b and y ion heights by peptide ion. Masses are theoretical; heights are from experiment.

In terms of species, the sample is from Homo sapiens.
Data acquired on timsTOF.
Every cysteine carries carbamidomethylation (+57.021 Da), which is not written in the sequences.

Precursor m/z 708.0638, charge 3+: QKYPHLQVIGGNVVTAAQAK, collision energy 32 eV
417.246   38 y4
420.224   45 b3
448.243   57 b7²⁺
488.283   36 y5
497.777   63 b8²⁺
554.319   63 b9²⁺
564.822   35 y12²⁺
582.830   38 b10²⁺
589.330   100 y6
611.341   49 b11²⁺
654.336   28 b5
668.362   69 b12²⁺
678.386   54 y14²⁺
688.399   50 y7
717.896   71 b13²⁺
767.420   27 b6
767.430   25 b14²⁺
787.467   42 y8
803.457   14 y16²⁺
817.954   34 b15²⁺
851.984   45 y17²⁺
895.478   68 b7
901.510   32 y9
933.515   52 y18²⁺
958.532   45 y10
988.539   18 b19²⁺
994.547   27 b8
1015.553   32 y11
1107.631   16 b9
1128.637   41 y12

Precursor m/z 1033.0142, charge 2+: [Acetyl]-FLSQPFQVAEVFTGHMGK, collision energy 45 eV
303.170   41 b2
335.175   51 y3
390.202   50 b3
472.234   27 y4
518.261   81 b4
529.255   39 y5
615.314   55 b5
762.382   99 b6
777.371   69 y7
876.440   91 y8
890.441   50 b7
989.509   100 b8
1005.482   42 y9
1060.546   63 b9
1076.519   49 y10
1175.588   26 y11
1288.657   33 b11
1450.715   31 y13
1547.767   33 y14

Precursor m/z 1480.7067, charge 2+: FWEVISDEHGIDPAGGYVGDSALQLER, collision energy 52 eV
675.350   90 b5
816.457   81 y7
877.409   37 b7
931.484   52 y8
1313.616   100 b11
1532.770   48 y15

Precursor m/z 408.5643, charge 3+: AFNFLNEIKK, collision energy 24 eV
333.156   71 b3
446.269   69 y7²⁺
503.290   100 y8²⁺
593.308   51 b5
631.377   88 y5
744.461   81 y6
891.530   62 y7
1005.573   32 y8

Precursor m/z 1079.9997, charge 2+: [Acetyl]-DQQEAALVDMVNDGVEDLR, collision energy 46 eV
286.103   57 b2
288.203   47 y2
403.230   72 y3
414.162   44 b3
532.273   48 y4
543.205   81 b4
614.242   88 b5
631.341   45 y5
685.279   100 b6
688.362   27 y6
798.363   53 b7
897.431   73 b8
917.432   61 y8
1012.458   20 b9
1016.501   47 y9
1147.541   28 y10
1242.567   26 b11
1262.568   76 y11
1361.637   55 y12
1474.721   44 y13
1528.658   13 b14
1545.758   19 y14

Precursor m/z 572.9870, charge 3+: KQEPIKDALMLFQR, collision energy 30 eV
282.169   85 y4²⁺
303.178   61 y2
386.203   44 b3
420.235   89 b7²⁺
450.246   99 y3
455.753   58 b8²⁺
512.295   81 b9²⁺
561.310   63 y9²⁺
563.330   62 y4
577.816   65 b10²⁺
596.340   57 b5
666.379   97 y11²⁺
694.370   100 y5
724.435   23 b6
730.900   58 y12²⁺
794.929   74 y13²⁺
807.455   80 y6
839.462   55 b7
878.492   58 y7
910.499   99 b8
993.519   40 y8
1023.583   49 b9
1121.614   32 y9
1154.624   68 b10
1331.750   31 y11

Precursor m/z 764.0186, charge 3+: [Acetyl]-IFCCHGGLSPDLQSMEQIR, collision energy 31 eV
288.203   31 y2
338.676   36 y5²⁺
382.192   79 y6²⁺
416.262   58 y3
446.221   84 y7²⁺
463.201   54 b3
502.763   79 y8²⁺
537.728   48 b9²⁺
545.304   95 y4
608.803   79 y10²⁺
623.232   39 b4
643.768   57 b11²⁺
652.319   41 y11²⁺
676.345   64 y5
700.310   99 b12²⁺
760.291   26 b5
763.377   98 y6
764.340   34 b13²⁺
807.856   44 b14²⁺
817.312   38 b6
874.333   46 b7
891.435   100 y7
914.427   54 y16²⁺
937.897   50 b16²⁺
987.418   26 b8
994.443   61 y17²⁺
1004.519   46 y8
1074.450   46 b9
1119.546   31 y9
1216.599   40 y10
1286.529   20 b11
1303.631   39 y11
1399.613   33 b12

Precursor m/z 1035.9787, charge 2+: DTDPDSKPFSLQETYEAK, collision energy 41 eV
332.109   25 b3
740.346   75 y6
759.316   100 b7
868.405   41 y7
1527.769   38 y13

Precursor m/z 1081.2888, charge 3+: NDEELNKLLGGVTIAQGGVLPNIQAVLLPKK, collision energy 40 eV
359.120   24 b3
601.246   42 b5
773.988   28 y15²⁺
843.384   55 b7
848.449   100 b16²⁺
955.005   44 b19²⁺
956.468   45 b8
1069.552   43 b9
1087.157   51 y22²⁺
1126.574   54 b10
1264.289   79 y25²⁺
1546.968   55 y15